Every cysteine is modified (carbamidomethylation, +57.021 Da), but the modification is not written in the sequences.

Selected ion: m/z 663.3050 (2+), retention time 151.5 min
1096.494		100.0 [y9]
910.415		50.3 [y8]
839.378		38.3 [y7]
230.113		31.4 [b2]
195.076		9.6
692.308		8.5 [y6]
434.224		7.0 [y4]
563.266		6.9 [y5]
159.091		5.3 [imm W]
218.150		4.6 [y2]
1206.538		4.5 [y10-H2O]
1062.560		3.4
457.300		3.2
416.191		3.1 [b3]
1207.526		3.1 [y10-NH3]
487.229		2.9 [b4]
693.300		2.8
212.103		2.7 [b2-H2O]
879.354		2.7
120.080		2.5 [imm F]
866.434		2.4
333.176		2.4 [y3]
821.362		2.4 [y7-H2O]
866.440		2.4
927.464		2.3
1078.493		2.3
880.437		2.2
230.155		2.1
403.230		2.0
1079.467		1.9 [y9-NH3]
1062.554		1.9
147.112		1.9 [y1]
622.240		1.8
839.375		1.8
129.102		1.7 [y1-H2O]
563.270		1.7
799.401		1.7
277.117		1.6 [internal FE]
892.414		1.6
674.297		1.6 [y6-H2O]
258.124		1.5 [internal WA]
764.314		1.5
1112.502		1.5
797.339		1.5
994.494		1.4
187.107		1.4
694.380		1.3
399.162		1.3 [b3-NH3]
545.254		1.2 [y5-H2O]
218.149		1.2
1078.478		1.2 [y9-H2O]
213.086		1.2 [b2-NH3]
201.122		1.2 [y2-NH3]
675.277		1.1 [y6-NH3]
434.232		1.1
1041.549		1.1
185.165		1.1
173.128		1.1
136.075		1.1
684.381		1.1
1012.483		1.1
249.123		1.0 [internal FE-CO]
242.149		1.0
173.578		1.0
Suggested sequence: TQWAFEETDAK, high
Chemical formula: C59H84N14O21 | Precursor mass error: +1.4 ppm | Matched intensity: 81% | Protein: Glutamate dehydrogenase (APY09_00055, A0A0V8RXL9) | Protein positions: 396-406 | Protein's organism: Schaalia odontolytica | Order not fixed by the main ion series: T1-Q2

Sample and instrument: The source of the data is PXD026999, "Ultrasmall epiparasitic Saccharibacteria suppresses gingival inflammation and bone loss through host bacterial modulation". Source organism: Schaalia odontolytica. Recorded for this sample: material: cell wall; medium: brain heart infusion (BHI) broth; time: 24 h growth; extract: mutanolysin-released cell wall proteins. For digestion, trypsin was used. The mass spectrometer was Orbitrap Fusion.